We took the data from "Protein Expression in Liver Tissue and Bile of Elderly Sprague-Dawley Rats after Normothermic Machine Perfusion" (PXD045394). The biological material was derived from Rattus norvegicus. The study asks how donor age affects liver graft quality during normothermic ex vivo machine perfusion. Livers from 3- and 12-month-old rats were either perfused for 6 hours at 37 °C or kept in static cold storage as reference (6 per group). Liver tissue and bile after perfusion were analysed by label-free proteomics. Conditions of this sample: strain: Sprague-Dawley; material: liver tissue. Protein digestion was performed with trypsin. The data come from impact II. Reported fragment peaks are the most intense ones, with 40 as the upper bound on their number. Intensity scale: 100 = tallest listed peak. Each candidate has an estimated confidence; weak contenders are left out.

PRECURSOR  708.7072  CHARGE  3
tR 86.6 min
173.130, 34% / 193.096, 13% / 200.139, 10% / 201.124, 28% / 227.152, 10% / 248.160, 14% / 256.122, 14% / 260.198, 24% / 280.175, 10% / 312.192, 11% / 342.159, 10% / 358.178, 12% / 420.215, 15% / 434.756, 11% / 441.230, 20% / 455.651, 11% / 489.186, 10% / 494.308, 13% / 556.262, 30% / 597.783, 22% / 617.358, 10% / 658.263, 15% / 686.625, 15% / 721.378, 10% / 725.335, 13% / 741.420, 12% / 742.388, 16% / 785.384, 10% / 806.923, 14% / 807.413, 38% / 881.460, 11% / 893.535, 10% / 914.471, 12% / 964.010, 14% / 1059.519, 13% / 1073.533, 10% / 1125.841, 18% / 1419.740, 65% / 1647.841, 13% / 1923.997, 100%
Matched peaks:
260.198,y2 +LK
617.358,y5 +EEV
742.388,y13++
806.923,y14++ +E
1923.997,y17 +PTI
201.124,b2 +VT
173.130,a2
312.192,int PTI
342.159,int FGH
556.262,int PTIED
Match: VTPTIEDPSIFGHIEEVLK
Assignment confidence: strong, 90%
Chemical formula: C97H154N22O31 | Calculated mass: 2123.1150 Da | Cleavages seen: 5 of 18 | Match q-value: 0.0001 | Measured neutral mass: 2123.100 Da | Residues the ladder does not order: V1-T2, P3-I5, D7-I14, E15-V17, L18-K19